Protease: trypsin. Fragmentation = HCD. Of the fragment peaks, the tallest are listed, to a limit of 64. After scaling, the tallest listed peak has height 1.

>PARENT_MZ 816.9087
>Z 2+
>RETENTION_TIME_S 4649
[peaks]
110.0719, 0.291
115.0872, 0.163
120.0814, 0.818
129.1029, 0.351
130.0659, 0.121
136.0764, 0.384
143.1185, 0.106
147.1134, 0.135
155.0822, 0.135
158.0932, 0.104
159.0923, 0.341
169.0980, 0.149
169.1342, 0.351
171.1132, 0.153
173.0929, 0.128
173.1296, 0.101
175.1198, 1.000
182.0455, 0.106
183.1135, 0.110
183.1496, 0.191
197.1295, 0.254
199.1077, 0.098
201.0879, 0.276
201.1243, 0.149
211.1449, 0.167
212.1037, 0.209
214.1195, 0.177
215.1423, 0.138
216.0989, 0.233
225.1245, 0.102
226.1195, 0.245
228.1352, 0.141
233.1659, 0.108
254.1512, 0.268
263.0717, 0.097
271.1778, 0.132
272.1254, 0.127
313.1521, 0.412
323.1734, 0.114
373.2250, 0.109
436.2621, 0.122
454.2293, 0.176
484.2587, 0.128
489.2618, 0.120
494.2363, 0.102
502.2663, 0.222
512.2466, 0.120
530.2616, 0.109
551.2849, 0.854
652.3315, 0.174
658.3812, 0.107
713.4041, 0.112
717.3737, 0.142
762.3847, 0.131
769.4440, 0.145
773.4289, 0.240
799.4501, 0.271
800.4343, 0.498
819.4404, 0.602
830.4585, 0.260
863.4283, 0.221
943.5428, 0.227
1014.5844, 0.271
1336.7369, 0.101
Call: DM(ox)ENLAILLDQWR, very strong, 99%
Modified residues: oxidation on M2
Formula: C71H113N19O23S
Matched intensity: 18%
Cleavages seen: 7 of 12
Order not shown by the fragments: D1-M2, E3-L5, L9-D10, Q11-W12
Peak annotations:
158.09,y1-NH3
159.09,immonium W
175.12,y1
263.07,b2
489.26,y3
717.37,y5
830.46,y6
943.54,y7
1014.58,y8